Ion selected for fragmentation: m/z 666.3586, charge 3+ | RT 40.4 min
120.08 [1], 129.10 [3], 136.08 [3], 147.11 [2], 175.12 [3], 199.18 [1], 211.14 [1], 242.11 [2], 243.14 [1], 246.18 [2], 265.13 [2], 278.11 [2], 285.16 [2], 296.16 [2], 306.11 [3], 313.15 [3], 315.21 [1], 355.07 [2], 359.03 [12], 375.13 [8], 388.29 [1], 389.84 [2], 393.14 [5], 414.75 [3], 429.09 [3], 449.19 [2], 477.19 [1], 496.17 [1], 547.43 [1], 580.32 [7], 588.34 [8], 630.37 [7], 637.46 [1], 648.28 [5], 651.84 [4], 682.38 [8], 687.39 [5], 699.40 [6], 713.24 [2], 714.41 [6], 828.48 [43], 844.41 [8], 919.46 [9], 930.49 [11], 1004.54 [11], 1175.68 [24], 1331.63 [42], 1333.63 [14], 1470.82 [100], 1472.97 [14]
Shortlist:
1. VDPSGAPPTPLADKLEYVK - highly likely
Peak annotations: 147.11: y1+; 246.18: y2+; 1175.68: y10+; 588.34: y10++; 687.39: y12++; 1470.82: y13+; 919.46: b10+; 129.10: y1-H2O+; 242.11: int(PSG); 296.16: int(PPT); 313.15: int(PSGA); 136.08: immonium Y

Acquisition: Derived from Chlamydomonas reinhardtii. Sample details: material: cells, membrane-enriched pellet; treatment: control (UV-B blocked); time: 16 h; medium: High Salt Medium. The proteins had been digested by trypsin. Acquired on Q Exactive HF.